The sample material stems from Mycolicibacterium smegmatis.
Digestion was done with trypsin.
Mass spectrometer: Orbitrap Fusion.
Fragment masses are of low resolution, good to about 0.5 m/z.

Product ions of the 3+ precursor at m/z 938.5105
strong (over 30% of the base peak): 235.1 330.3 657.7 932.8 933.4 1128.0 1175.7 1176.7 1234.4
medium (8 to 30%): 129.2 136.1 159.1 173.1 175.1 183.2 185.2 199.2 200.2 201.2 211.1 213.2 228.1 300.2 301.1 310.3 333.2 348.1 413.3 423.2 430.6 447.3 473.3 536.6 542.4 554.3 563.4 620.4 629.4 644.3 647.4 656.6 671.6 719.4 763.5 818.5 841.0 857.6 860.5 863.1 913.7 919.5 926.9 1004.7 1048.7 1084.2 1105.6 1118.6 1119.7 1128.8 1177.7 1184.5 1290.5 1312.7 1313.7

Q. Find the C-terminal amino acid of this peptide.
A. Arginine [R].

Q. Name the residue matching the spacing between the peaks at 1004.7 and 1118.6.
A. Difference 113.9, in line with asparagine (N) (residue mass 114.0).

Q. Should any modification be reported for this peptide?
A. No.

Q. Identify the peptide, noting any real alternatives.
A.
  HPLVISAAAQTAQAAAHGNFTLGLGLGAR - 0.99

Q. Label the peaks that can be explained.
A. [(235.1, "b2"), (932.8, "prec-H2O+++"), (330.3, "b3-H2O"), (1175.7, "y12"), (1176.7, "y12 isotope"), (1128.0, "y24++"), (175.1, "y1"), (1312.7, "y13"), (1105.6, "b23-H2O++"), (671.6, "b14-H2O++"), (1084.2, "y23++"), (542.4, "b5-H2O"), (1313.7, "y13 isotope"), (447.3, "b4"), (1184.5, "y25++"), (913.7, "y19++"), (1004.7, "y10"), (1048.7, "y22++"), (1290.5, "y27++"), (629.4, "b6-H2O"), (860.5, "b9"), (863.1, "y18++"), (647.4, "b6"), (473.3, "y5"), (1118.6, "y11"), (348.1, "b3"), (228.1, "y2-H2O"), (763.5, "y16++"), (857.6, "y9")]

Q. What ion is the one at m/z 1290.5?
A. mz=1290.5; ion=y27++; description=the last 27 residues (LVISAAAQTAQAAAHGNFTLGLGLGAR), charge 2+